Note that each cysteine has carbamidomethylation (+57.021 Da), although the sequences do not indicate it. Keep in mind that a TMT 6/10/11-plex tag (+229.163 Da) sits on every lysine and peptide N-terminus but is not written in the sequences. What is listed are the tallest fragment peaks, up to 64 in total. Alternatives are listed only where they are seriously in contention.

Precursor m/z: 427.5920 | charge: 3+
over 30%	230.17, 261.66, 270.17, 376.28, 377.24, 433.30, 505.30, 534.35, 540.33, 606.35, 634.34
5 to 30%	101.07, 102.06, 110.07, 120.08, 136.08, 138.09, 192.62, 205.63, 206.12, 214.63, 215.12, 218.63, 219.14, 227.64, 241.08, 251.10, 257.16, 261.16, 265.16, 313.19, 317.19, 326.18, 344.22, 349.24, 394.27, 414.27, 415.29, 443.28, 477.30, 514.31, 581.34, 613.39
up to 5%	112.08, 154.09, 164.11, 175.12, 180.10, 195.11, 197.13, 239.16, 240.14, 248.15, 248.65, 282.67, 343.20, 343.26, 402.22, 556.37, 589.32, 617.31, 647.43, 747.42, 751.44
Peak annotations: 433.30 y2, 634.34 b3, 534.35 y3, 505.30 b2, 230.17 whole tag, 377.24 b1, 606.35 a3, 376.28 y1, 102.06 immonium E, 120.08 immonium F, 349.24 a1, 477.30 a2, 101.07 immonium Q, 415.29 y2-H2O, 747.42 b4, 617.31 b3-NH3, 647.43 y4
Putative peptide: FQEITGK - 99%
Modified residues: only the fixed ones
Elemental formula: C53[13C]8H99N11[15N]2O16
Precursor mass error: -0.0 ppm
Bond coverage: 6 of 6
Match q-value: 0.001
Species: Homo sapiens
Observed mass: 1279.754 Da

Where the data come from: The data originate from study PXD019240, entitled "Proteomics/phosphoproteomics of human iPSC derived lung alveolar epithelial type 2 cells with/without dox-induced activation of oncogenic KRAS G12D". Organism of origin: Homo sapiens. Recorded for this sample: strain: iPSC line with NKX2-1 GFP and SFTPC tdTomato reporters; material: iPSC-derived alveolar epithelial type 2 cells; genotype: doxycycline-inducible KRAS G12D in AAVS1; extract: whole proteome; tmt mix: doxycycline vs vehicle. Enzyme used for proteolysis: trypsin. Data were collected on Q Exactive HF-X. Processing: isotope clusters collapsed and converted to charge 1; other peaks left as measured.